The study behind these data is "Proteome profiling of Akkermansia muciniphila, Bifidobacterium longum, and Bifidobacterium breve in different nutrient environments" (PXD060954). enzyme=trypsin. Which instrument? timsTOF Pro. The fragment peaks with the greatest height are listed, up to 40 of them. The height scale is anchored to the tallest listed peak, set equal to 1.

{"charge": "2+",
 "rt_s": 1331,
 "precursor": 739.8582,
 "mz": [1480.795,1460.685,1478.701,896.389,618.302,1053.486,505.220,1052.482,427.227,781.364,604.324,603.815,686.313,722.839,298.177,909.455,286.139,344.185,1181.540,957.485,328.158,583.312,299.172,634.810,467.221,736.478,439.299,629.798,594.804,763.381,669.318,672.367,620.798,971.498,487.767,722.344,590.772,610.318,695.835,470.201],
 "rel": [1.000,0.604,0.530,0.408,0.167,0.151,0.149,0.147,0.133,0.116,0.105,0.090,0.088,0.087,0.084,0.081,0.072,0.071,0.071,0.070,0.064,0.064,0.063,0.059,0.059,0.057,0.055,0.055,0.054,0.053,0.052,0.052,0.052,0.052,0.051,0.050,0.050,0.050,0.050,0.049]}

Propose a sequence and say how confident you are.
QAVQGVDYIFHMA (confidence 99%)

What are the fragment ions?
ion	m/z
p	1478.701
y7	896.389
y5	618.302
y9+i	1053.486
y4	505.220
y9	1052.482
b4	427.227
y6	781.364
b6	583.312
b3	299.172
b5-17	467.221
b11-18^2	620.798
y10^2	590.772

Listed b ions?
b3, b4 and b6.